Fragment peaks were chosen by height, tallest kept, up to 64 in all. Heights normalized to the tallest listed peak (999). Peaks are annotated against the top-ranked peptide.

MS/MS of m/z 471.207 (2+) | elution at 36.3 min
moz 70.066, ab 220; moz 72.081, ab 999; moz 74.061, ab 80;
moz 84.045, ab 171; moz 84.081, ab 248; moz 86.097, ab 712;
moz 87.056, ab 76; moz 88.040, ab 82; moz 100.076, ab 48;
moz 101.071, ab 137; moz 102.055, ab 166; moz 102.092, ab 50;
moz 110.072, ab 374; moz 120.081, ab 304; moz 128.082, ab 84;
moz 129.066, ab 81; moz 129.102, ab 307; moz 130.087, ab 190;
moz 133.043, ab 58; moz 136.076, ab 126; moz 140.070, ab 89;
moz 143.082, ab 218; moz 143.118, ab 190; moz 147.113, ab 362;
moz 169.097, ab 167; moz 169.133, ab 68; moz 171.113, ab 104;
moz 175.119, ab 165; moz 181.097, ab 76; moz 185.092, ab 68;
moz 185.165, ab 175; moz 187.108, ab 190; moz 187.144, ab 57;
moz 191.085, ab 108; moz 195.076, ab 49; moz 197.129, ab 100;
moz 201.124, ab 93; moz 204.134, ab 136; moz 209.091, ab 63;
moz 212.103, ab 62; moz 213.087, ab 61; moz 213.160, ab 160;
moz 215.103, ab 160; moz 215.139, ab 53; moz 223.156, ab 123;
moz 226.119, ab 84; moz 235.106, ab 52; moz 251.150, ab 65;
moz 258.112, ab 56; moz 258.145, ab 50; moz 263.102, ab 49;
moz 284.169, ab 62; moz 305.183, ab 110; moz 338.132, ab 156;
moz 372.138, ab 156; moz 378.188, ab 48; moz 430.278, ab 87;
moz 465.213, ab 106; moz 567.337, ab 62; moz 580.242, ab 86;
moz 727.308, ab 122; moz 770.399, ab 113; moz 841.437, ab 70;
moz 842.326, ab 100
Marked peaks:
147.113	y1 +K
204.134	y2 +G
305.183	y3 +T
465.213	y4 +C(cam)
580.242	y5 +D
727.308	y6 +F
215.103	b2 +VD
129.102	y1-H2O
130.087	y1-NH3
187.108	a2
72.081	imm V
74.061	imm T
84.081	imm K-NH3
88.040	imm D
120.081	imm F
133.043	imm C(cam)
Possible peptides: {"VDFDC(cam)TGK": "99%"}
Modified residues: carbamidomethylation on C5
Matched intensity: 38%
Bonds covered: 6 of 7
Species: Caenorhabditis elegans
Measured neutral mass: 940.399 Da

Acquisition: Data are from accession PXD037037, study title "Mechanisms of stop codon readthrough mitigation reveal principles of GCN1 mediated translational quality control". Organisms in this study: Caenorhabditis elegans and Homo sapiens. The proteins were cleaved with trypsin. Setup: Q Exactive HF, HCD.